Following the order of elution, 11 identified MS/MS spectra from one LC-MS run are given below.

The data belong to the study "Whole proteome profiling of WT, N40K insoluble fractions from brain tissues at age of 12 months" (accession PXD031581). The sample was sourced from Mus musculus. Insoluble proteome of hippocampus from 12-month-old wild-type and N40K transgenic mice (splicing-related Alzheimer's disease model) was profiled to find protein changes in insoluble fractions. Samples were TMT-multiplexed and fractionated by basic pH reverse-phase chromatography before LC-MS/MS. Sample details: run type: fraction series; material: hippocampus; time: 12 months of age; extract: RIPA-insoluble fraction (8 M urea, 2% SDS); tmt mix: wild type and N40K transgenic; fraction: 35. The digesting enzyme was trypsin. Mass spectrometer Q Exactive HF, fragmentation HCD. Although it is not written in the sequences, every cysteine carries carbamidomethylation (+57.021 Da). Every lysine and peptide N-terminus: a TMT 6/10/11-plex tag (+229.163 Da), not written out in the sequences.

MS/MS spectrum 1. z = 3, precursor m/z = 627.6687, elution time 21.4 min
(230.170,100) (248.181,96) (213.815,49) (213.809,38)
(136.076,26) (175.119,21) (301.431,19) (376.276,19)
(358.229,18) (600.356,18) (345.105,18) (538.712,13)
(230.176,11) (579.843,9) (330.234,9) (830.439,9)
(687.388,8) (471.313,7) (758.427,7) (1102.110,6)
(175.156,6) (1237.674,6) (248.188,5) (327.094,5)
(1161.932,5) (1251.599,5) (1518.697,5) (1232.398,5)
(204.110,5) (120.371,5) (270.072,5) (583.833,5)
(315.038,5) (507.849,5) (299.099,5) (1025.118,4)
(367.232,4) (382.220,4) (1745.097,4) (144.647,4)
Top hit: QLESAQM[Oxidation]DSNRK (probable)
Modified residues: oxidation on M7
Calculated mass: 1879.9828 Da
Bond coverage: 7 of 11
Annotation:
intact tag 230.17
a1 330.23
b1 358.23
y4++ 367.23
y1 376.28
b2 471.31
b3 600.36
b4 687.39
b5 758.43

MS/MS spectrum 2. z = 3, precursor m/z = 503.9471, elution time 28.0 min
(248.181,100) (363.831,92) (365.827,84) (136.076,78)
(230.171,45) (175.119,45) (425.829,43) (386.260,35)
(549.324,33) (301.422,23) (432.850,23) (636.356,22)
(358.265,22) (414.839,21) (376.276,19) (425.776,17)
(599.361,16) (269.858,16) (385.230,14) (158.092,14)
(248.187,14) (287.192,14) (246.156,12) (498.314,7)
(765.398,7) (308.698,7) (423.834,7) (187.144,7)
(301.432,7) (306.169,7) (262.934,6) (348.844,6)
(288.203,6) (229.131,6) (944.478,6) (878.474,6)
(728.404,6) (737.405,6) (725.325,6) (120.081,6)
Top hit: GVYSEETLRAR (secure)
Modified residues: only the fixed ones
Calculated mass: 1508.8150 Da
Bond coverage: 8 of 10
From protein: MICOS complex subunit Mic60 (Immt, Q8CAQ8)
Taxon: Mus musculus
Annotation:
Y immonium 136.08
y1-NH3 158.09
y1 175.12
y2-NH3 229.13
intact tag 230.17
y2 246.16
b1 287.19
y5++ 308.70
a2 358.27
y3-NH3 385.23
b2 386.26
y4-NH3 498.31
b3 549.32
y5-NH3 599.36
b4 636.36
y6-NH3 728.40
a5 737.41
b5 765.40
y8-NH3 944.48

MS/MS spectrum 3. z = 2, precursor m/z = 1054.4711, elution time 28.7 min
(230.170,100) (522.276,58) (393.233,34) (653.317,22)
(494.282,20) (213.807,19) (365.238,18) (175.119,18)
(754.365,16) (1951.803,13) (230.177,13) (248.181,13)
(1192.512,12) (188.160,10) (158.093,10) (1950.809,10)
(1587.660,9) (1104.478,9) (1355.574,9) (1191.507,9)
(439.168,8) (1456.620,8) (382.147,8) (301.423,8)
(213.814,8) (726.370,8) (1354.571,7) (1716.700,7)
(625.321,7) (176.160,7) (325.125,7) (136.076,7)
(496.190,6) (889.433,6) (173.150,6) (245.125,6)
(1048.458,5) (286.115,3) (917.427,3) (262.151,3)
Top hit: YEMTYSGGGGGGGGGGGGGTSR (probable)
Modified residues: only the fixed ones
Calculated mass: 2106.9228 Da
Bond coverage: 8 of 21
From protein: Desmoplakin (Dsp, E9Q557)
Taxon: Mus musculus
Annotation:
Y immonium 136.08
y1-NH3 158.09
y1 175.12
intact tag 230.17
y2-NH3 245.13
y2 262.15
a1 365.24
b1 393.23
a2 494.28
b2 522.28
a3 625.32
b3 653.32
a4 726.37
b4 754.37
a5 889.43
b5 917.43
y16 1104.48
y17 1191.51
y17 isotope 1192.51
y18 1354.57
y18 isotope 1355.57

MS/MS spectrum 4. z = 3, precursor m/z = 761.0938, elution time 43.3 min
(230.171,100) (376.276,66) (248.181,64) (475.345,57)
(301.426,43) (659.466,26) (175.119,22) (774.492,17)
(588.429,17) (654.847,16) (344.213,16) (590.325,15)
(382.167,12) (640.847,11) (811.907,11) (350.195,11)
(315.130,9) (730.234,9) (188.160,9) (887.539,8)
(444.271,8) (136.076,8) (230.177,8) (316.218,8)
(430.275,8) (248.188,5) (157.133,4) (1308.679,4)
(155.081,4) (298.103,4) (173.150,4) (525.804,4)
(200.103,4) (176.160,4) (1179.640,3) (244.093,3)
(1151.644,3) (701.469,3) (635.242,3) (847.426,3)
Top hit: NKGEYEEAQDAIVK (secure)
Modified residues: only the fixed ones
Calculated mass: 2280.2570 Da
Bond coverage: 11 of 13
From protein: DNA mismatch repair protein Msh2 (Msh2, P43247)
Taxon: Mus musculus
Annotation:
Y immonium 136.08
int. AQ 200.10
intact tag 230.17
int. QD 244.09
int. AQD 315.13
a1 316.22
b1 344.21
y1 376.28
b4++ 444.27
y2 475.35
b5++ 525.80
y3 588.43
b6++ 590.33
b7++ 654.85
y4 659.47
b2 701.47
y5 774.49
b10++ 811.91
b11++ 847.43
b4 887.54
a6 1151.64
b6 1179.64
b7 1308.68

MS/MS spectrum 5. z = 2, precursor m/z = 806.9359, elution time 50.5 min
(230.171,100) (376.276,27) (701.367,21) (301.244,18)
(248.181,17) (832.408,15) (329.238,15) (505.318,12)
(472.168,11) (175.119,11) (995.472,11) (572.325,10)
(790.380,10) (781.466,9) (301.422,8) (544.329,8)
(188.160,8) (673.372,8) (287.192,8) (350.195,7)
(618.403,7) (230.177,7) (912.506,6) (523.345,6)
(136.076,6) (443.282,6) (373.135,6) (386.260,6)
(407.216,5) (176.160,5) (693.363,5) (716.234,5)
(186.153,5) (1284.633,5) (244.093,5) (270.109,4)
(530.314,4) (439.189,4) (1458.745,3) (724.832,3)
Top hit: VNEEMYIEK (secure)
Modified residues: only the fixed ones
Calculated mass: 1611.8584 Da
Bond coverage: 8 of 8
From protein: Calcium-dependent secretion activator 2 (Cadps2, Q8BYR5)
Taxon: Mus musculus
Annotation:
Y immonium 136.08
intact tag 230.17
int. NE 244.09
a1 301.24
b1 329.24
int. NEE 373.14
y1 376.28
b2 443.28
y2 505.32
a3 544.33
b3 572.33
y3 618.40
a4 673.37
b4 701.37
y4 781.47
b5 832.41
y5 912.51
b6 995.47
y8 1284.63

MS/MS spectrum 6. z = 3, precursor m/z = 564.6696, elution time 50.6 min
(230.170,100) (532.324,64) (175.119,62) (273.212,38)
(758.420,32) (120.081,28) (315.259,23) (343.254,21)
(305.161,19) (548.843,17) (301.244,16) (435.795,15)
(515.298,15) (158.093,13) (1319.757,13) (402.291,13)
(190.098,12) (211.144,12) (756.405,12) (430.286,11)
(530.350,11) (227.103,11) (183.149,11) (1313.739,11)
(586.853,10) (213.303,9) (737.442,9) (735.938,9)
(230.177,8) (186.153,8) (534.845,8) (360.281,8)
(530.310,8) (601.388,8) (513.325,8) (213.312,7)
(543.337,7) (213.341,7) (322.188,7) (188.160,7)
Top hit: LSM[Oxidation]KPEPLFR (secure)
Modified residues: oxidation on M3
Calculated mass: 1690.9846 Da
Bond coverage: 6 of 9
From protein: Microtubule-associated protein 1B (Map1b, P14873)
Taxon: Mus musculus
Annotation:
F immonium 120.08
y1-NH3 158.09
y1 175.12
int. PL-CO 183.15
int. PL 211.14
int. PE 227.10
intact tag 230.17
y2-NH3 305.16
a1 315.26
y2 322.19
b1 343.25
a2 402.29
b2 430.29
b3-CH4SO 513.33
y4-NH3 515.30
y4 532.32
precursor-CH4SO+++ 543.34
y6 758.42

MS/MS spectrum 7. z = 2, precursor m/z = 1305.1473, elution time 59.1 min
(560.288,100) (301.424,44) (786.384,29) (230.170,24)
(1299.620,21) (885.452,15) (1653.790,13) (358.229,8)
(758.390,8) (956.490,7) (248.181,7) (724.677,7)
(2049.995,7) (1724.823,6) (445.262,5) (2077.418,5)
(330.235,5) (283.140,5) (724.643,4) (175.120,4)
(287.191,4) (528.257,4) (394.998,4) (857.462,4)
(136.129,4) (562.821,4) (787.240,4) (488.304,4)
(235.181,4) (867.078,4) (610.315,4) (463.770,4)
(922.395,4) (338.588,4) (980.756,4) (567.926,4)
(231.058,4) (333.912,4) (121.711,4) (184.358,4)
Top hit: GASDPEVAPWAPGGAAGMAGAGAGAGAR (probable)
Modified residues: only the fixed ones
Calculated mass: 2608.2655 Da
Bond coverage: 10 of 27
From protein: Mitochondrial carrier homolog 1 (Mtch1, Q791T5)
Taxon: Mus musculus
Annotation:
y1 175.12
intact tag 230.17
int. APGG 283.14
b1 287.19
a2 330.24
b2 358.23
b3 445.26
b4 560.29
y10 758.39
b6 786.38
a7 857.46
b7 885.45
b8 956.49
y17 1299.62
y20 1653.79
y21 1724.82
y24 2050.00

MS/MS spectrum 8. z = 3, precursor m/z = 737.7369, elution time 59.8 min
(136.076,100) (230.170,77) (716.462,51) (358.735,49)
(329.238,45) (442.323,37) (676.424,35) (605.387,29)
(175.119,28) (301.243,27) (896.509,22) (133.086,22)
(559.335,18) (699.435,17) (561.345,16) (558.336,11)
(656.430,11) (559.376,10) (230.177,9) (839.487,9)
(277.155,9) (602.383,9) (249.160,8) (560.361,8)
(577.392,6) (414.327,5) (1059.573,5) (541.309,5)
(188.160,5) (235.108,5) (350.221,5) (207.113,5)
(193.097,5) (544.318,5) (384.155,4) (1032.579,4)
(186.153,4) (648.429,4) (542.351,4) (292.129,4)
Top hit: VLYAYGYYTGDPSKR (secure)
Modified residues: only the fixed ones
Calculated mass: 2210.1777 Da
Bond coverage: 9 of 14
From protein: Glutathione S-transferase 3, mitochondrial (Mgst3, Q9CPU4)
Taxon: Mus musculus
Annotation:
Y immonium 136.08
y1 175.12
int. YA-CO 207.11
intact tag 230.17
int. YA 235.11
int. LY-CO 249.16
int. LY 277.16
int. AYG 292.13
a1 301.24
b1 329.24
y4-NH3++ 350.22
y4++ 358.74
int. YGY 384.16
a2 414.33
b2 442.32
int. PSK 542.35
a3 577.39
y3-NH3 602.38
b3 605.39
a4 648.43
b4 676.42
y4-NH3 699.44
y4 716.46
b5 839.49
b6 896.51
b7 1059.57

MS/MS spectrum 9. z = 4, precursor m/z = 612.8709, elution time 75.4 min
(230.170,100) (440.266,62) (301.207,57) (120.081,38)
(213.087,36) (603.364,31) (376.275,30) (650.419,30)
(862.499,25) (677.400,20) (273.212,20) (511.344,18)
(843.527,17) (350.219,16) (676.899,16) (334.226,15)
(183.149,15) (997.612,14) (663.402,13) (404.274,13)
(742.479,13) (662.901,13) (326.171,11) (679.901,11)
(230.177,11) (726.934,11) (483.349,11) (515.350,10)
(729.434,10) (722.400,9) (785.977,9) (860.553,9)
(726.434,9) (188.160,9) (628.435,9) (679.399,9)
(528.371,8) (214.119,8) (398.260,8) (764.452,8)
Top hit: APIRPDIVNFVHTNLRK (secure)
Modified residues: only the fixed ones
Calculated mass: 2447.4531 Da
Bond coverage: 11 of 16
From protein: Large ribosomal subunit protein uL4 (Rpl4, Q9D8E6)
Taxon: Mus musculus
Annotation:
F immonium 120.08
int. PD 213.09
int. VN 214.12
intact tag 230.17
a1 273.21
b1 301.21
int. PDI 326.17
b4++ 334.23
y1 376.28
b2 398.26
b6++ 440.27
a3 483.35
b3 511.34
y2-NH3 515.35
b9++ 603.36
y3-NH3 628.44
b4-NH3 650.42
b10++ 676.90
b10++ isotope 677.40
y9++ 679.40
y9++ isotope 679.90
b11++ 726.43
b11++ isotope 726.93
y4-NH3 742.48
y5-NH3 843.53
y5 860.55
b6-NH3 862.50
y6 997.61

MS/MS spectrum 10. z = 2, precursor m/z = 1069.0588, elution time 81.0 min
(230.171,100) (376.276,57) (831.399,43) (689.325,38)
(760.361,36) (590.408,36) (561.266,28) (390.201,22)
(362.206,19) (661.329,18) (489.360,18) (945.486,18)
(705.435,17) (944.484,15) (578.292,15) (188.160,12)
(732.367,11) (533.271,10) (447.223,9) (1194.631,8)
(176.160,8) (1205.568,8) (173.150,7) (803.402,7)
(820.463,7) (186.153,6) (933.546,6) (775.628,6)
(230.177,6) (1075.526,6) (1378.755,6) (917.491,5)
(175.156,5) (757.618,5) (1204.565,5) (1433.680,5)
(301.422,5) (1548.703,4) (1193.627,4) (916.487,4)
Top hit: CGNQAAIMELDDTLK (secure)
Modified residues: only the fixed ones
Calculated mass: 2136.0961 Da
Bond coverage: 14 of 14
Annotation:
intact tag 230.17
a1 362.21
y1 376.28
b1 390.20
b2 447.22
y2 489.36
a3 533.27
b3 561.27
y3 590.41
a4 661.33
b4 689.33
y4 705.44
a5 732.37
b5 760.36
a6 803.40
y5 820.46
b6 831.40
a7 916.49
y6 933.55
b7 944.48
b7 isotope 945.49
b8 1075.53
y8 1193.63
b9 1204.57

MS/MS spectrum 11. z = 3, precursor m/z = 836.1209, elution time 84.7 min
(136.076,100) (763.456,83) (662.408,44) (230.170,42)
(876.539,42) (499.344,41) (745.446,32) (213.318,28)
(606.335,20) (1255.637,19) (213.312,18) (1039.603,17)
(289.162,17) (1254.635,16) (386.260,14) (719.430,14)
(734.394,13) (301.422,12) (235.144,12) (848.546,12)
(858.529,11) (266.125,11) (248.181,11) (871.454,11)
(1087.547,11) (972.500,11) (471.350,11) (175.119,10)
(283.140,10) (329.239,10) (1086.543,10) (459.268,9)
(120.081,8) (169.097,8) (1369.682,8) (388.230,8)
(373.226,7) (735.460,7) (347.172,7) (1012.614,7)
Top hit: VGLYTIYVNPANTHQFAVGGR (secure)
Modified residues: only the fixed ones
Calculated mass: 2505.3331 Da
Bond coverage: 17 of 20
From protein: DDB1- and CUL4-associated factor 8 (Dcaf8, Q8N7N5)
Taxon: Mus musculus
Annotation:
F immonium 120.08
Y immonium 136.08
int. PA 169.10
y1 175.12
intact tag 230.17
int. HQ 266.13
int. NPA 283.14
y3 289.16
b1 329.24
int. QFA 347.17
b2 386.26
y4 388.23
y5 459.27
a3 471.35
b3 499.34
y6 606.34
b4 662.41
y7 734.39
a5 735.46
b5-H2O 745.45
b5 763.46
a6 848.55
b6-H2O 858.53
y8 871.45
b6 876.54
y9 972.50
b7 1039.60
y10 1086.54
y10 isotope 1087.55
y12 1254.64
y12 isotope 1255.64